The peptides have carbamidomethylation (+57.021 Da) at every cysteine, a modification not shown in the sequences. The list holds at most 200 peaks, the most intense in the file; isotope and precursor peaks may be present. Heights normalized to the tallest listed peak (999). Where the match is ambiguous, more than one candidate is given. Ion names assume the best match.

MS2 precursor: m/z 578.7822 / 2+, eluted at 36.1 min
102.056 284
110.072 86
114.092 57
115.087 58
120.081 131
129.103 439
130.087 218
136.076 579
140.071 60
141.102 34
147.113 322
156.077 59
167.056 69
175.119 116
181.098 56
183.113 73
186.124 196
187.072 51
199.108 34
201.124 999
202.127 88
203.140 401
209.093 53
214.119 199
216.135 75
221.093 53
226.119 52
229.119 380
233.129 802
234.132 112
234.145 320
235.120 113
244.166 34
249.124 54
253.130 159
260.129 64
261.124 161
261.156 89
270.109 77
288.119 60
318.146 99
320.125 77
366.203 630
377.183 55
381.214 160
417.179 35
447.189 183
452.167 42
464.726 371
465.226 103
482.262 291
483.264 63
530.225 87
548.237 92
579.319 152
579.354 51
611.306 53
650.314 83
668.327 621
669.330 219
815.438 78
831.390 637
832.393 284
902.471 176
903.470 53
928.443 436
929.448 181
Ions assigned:
  102.06 E immonium
  120.08 F immonium
  129.10 y1-H2O
  130.09 y1-NH3
  136.08 Y immonium
  147.11 y1
  187.07 GE internal
  201.12 a2
  202.13 a2 M+1
  216.14 y2-H2O
  221.09 YG internal
  229.12 b2
  233.13 PY-CO internal
  234.13 PY-CO internal M+1
  234.15 y2
  249.12 TF internal
  261.12 PY internal
  270.11 GET-H2O internal
  288.12 GET internal
  318.15 PYG internal
  381.21 y3
  447.19 EPYG internal
  464.73 y8²⁺
  465.23 y8²⁺ M+1
  482.26 y4
  483.26 y4 M+1
  548.24 PYGET internal
  611.31 y5
  650.31 y6-H2O
  668.33 y6
  669.33 y6 M+1
  831.39 y7
  832.39 y7 M+1
  928.44 y8
  929.45 y8 M+1
Putative peptide: VEPYGETFSK (prob. 99%)
Monoisotopic mass: 1155.5448 Da | Cleavages seen: 8 of 9 | Species: Equus caballus | Neutral mass: 1155.550 Da

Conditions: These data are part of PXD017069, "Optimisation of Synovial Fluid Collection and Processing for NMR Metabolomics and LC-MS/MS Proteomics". Origin (species): Equus caballus. Experimental condition: material: synovial fluid; digestion: Lys-C then trypsin. The digest was prepared with trypsin. The data come from Q Exactive.